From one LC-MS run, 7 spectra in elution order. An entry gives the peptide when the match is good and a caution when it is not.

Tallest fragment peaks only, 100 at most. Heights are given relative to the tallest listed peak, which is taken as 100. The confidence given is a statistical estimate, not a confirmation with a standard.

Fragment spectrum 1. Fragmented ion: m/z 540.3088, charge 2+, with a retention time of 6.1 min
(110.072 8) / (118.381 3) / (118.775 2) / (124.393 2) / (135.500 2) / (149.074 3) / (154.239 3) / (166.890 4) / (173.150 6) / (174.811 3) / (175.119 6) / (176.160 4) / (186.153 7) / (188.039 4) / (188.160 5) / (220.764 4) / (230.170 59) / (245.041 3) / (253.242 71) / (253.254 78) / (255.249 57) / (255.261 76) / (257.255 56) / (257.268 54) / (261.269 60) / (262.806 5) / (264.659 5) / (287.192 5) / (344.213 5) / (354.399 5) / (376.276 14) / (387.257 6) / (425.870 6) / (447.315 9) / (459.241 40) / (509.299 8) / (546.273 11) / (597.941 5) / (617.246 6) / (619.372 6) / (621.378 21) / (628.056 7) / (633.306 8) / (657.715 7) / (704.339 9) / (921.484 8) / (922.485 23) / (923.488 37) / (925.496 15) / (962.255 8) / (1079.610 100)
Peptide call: (+229.16)-GGDSSAK(+229.16) - fairly confident, 90%
Formula: C39[13C]8H80N10[15N]2O16
Error: +0.6 ppm
Order not shown by the fragments: none
Annotated peaks: precursor (1079.610), whole tag (230.170), b3 (459.241), y4 (621.378), y1 (376.276), b4 (546.273), y2 (447.315), b6 (704.339), b5 (633.306), b2 (344.213), b1 (287.192)

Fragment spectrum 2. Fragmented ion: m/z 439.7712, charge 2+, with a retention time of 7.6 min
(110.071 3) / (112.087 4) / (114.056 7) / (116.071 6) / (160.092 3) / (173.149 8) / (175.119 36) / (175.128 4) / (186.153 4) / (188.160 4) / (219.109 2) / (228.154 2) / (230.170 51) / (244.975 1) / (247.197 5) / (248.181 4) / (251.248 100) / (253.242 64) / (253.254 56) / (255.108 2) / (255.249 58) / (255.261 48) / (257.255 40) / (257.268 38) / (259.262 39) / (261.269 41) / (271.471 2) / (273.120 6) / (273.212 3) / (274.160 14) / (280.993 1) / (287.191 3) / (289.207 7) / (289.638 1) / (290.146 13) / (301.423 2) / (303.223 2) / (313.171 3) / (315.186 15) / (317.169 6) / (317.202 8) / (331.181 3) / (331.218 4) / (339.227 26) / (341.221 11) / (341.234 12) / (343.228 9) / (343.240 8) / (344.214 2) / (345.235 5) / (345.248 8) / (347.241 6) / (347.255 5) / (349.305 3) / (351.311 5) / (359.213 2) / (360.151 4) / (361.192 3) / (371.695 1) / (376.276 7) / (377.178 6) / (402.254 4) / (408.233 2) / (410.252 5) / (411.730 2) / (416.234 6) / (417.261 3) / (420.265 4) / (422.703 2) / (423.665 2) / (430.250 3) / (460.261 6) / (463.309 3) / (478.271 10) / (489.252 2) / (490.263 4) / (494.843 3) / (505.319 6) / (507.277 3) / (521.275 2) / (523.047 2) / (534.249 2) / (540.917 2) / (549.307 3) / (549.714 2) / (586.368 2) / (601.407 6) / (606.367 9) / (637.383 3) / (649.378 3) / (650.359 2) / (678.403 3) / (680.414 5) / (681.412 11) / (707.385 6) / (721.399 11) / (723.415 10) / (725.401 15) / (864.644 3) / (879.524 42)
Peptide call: no confident match

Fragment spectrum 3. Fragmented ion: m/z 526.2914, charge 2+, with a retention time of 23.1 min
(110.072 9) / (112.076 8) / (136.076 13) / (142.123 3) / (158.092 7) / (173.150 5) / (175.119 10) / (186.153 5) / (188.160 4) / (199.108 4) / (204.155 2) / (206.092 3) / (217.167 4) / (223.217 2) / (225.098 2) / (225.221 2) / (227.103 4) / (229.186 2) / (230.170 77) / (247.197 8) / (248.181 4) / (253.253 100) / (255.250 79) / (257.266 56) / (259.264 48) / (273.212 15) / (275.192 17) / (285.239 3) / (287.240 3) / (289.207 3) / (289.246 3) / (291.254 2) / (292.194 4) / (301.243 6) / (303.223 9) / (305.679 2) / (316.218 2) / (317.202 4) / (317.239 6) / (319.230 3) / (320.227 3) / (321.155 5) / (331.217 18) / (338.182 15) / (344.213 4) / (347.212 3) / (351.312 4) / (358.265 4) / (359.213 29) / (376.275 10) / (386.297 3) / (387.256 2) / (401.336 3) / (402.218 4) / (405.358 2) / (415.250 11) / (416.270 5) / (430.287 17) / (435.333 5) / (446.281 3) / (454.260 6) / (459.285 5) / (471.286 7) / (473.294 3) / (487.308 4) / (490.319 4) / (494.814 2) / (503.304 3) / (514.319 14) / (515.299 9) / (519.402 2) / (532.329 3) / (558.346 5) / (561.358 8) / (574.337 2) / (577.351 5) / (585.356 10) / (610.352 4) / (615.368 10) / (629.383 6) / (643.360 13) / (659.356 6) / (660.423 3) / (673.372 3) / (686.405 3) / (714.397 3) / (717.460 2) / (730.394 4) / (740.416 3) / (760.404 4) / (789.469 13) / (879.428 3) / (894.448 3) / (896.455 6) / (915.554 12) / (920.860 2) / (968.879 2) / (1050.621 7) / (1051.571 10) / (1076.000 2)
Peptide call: (+229.16)-NAVAEYR - leaning, 65%
Annotated peaks: whole tag (230.170), y2 (338.182), b3 (514.319), Imm-Y (136.076), b2 (415.250), y1 (175.119), b4 (585.356), precursor (1051.571), y1-NH3 (158.092), y2-NH3 (321.155), b1 (344.213), a5 (686.405), b5 (714.397), a2 (387.256), a1 (316.218)

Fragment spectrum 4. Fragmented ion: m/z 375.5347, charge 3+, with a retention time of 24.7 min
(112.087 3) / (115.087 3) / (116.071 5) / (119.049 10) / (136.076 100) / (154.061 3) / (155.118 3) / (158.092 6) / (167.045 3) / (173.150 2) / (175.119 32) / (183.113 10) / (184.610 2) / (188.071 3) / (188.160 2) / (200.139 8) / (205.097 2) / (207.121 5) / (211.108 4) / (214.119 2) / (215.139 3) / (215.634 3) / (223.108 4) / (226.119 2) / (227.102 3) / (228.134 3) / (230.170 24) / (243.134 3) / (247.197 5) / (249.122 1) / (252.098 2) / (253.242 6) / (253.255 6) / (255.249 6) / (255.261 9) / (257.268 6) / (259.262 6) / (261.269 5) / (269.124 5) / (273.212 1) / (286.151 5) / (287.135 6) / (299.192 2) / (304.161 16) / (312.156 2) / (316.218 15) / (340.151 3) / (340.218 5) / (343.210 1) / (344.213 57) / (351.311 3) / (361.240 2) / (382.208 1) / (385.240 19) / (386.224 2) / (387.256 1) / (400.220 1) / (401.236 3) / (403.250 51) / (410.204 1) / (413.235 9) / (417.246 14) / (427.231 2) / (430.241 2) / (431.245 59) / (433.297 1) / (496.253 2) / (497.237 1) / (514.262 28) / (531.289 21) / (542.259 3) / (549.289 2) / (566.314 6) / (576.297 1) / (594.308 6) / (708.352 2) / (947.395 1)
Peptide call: (+229.16)-NSYNLER - confident, 99%
Formula: C45[13C]4H78N13[15N]O16
Error: -0.2 ppm
Order not shown by the fragments: none
Annotated peaks: Imm-Y (136.076), b2 (431.245), b1 (344.213), a2 (403.250), y1 (175.119), y4-NH3 (514.262), whole tag (230.170), y4 (531.289), y2 (304.161), a1 (316.218), y3 (417.246), b2-H2O (413.235), int(NL-CO) (200.139), y1-NH3 (158.092), a3 (566.314), b3 (594.308), y2-NH3 (287.135), y2-H2O (286.151), int(NL) (228.134), int(LE-CO) (215.139), Imm-R-NH3 (112.087), int(LE) (243.134), b4 (708.352), y3-NH3 (400.220), b3-H2O (576.297)

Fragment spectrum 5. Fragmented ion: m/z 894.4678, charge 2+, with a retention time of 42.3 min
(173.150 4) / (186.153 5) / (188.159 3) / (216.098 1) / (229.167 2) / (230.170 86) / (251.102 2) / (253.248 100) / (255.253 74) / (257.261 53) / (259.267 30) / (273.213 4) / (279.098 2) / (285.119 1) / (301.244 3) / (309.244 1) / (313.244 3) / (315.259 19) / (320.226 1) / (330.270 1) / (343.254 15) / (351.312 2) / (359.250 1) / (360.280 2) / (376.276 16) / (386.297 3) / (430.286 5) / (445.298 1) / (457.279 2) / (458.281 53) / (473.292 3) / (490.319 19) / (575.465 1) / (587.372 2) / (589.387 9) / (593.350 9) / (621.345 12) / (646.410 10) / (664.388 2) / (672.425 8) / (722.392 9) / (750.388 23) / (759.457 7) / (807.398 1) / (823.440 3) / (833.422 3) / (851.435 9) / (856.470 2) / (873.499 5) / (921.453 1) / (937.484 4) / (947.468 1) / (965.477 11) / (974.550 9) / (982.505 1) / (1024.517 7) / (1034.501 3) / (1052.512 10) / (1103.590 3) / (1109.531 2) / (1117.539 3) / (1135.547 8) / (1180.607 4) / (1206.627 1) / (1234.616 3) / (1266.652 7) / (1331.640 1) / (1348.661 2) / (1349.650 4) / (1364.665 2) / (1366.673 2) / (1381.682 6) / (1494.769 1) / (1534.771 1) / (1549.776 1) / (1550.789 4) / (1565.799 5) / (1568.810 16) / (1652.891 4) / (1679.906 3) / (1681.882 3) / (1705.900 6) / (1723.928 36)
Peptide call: (+229.16)-IDYETNSM(+15.99)VNK(+229.16) - confident, 99%
Formula: C71[13C]8H128N16[15N]2O26S
Error: +1.9 ppm
Order not shown by the fragments: none
Annotated peaks: whole tag (230.170), b2 (458.281), b4 (750.388), a1 (315.259), y2 (490.319), y1 (376.276), b1 (343.254), b3 (621.345), b6 (965.477), b7 (1052.512), a4 (722.392), y3 (589.387), a3 (593.350), y7-CH4SO (974.550), b5 (851.435), y4-CH4SO (672.425), b8-CH4SO (1135.547), y5-CH4SO (759.457), a7 (1024.517), y9-CH4SO (1266.652), y10-CH4SO (1381.682), y6-CH4SO (873.499), a2 (430.286), a6 (937.484), a5 (823.440), y8-CH4SO (1103.590), b7-H2O (1034.501), b5-H2O (833.422), y2-NH3 (473.292), b9-CH4SO (1234.616), b10-CH4SO (1348.661), b6-H2O (947.468), y1-NH3 (359.250)

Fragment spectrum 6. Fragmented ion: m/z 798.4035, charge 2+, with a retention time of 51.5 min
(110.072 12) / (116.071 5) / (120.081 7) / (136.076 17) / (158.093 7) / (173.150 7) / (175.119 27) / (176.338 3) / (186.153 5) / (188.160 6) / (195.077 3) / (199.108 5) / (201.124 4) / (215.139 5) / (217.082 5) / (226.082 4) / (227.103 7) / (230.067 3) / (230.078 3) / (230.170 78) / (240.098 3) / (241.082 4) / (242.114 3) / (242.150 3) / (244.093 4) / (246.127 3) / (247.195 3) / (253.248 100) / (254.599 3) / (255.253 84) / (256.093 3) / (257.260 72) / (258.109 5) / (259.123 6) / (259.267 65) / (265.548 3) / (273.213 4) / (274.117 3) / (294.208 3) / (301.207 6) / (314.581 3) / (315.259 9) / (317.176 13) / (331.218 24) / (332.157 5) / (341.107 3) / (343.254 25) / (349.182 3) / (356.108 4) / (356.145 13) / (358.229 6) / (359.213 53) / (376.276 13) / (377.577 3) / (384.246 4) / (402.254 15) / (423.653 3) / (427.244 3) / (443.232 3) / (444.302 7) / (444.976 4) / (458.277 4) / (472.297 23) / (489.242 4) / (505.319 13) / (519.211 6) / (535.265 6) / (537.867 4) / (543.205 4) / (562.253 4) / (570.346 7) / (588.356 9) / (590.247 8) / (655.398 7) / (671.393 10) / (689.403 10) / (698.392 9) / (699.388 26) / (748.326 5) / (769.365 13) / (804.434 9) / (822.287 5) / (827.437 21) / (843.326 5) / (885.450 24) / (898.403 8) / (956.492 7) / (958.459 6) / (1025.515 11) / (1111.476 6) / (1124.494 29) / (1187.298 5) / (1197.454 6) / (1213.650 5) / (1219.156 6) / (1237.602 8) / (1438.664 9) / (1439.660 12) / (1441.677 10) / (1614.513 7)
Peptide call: (+229.16)-ELPEEYAWSSR - leaning, 75%
Annotated peaks: whole tag (230.170), b1 (359.213), y9 (1124.494), y1 (175.119), a1 (331.218), b2 (472.297), b5 (827.437), Imm-Y (136.076), y6 (769.365), int(PEE) (356.145), b4 (698.392), y10 (1237.602), int(PEEYA) (590.247), y7 (898.403), y1-NH3 (158.093), a2 (444.302), y4 (535.265), int(PEEY) (519.211), y3-NH3 (332.157), y3 (349.182)

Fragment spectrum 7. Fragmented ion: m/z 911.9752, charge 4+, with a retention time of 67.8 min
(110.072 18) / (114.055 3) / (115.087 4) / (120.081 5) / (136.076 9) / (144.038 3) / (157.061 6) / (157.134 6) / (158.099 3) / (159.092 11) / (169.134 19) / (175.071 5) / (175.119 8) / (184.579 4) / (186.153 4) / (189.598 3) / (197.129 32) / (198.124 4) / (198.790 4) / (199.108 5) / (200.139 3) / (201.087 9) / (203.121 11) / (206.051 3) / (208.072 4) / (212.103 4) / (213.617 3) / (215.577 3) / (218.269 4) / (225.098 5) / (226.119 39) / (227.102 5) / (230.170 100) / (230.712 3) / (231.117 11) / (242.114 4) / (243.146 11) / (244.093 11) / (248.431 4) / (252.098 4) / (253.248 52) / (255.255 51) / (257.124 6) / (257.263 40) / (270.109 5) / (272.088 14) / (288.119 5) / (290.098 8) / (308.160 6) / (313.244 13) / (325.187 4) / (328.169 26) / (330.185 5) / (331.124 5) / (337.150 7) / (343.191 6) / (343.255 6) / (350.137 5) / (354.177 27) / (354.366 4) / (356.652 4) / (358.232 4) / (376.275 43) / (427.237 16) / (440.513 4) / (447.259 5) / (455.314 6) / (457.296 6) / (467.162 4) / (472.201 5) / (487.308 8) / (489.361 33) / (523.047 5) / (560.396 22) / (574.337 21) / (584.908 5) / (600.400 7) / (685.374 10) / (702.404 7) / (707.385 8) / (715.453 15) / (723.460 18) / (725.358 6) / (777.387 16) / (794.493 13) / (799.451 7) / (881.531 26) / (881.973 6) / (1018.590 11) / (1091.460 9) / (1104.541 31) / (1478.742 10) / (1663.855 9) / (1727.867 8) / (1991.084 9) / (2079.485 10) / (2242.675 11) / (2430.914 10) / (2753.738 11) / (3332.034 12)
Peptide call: (+42.01)-ASSDQSEK(+229.16)PQQPVMVVAIDESEHSAYALK(+229.16) - fairly confident, 90%
Formula: C152[13C]8H256N38[15N]2O54S
Error: +7.4 ppm
Order not shown by the fragments: D4-K8, P9-I18, D19-E22
Annotated peaks: whole tag (230.170), y1 (376.275), y2 (489.361), b8 (1104.541), int(PQQ) (354.177), y6 (881.531), int(PVM) (328.169), y3 (560.396), int(SEK(+229.16)) (574.337), y4 (723.460), Imm-H (110.072), int(PVMV) (427.237), int(SSD-H2O) (272.088), y5 (794.493), y7 (1018.590), y11 (1478.742), b2 (201.087), Imm-Y (136.076), int(SSD) (290.098), int(QSEK(+229.16)) (702.404), int(SDQ) (331.124), b3-H2O (270.109), int(VMV) (330.185), b3 (288.119), int(QPV) (325.187), b1 (114.055)

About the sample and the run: The sample was sourced from Lathyrus oleraceus subsp. oleraceus. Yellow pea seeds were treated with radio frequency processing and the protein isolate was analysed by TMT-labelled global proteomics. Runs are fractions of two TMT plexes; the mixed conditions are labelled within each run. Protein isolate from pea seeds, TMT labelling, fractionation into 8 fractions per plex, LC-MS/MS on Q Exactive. Sample details: material: seed protein isolate. The digest was prepared with trypsin. Tandem mass spectra were obtained on Q Exactive.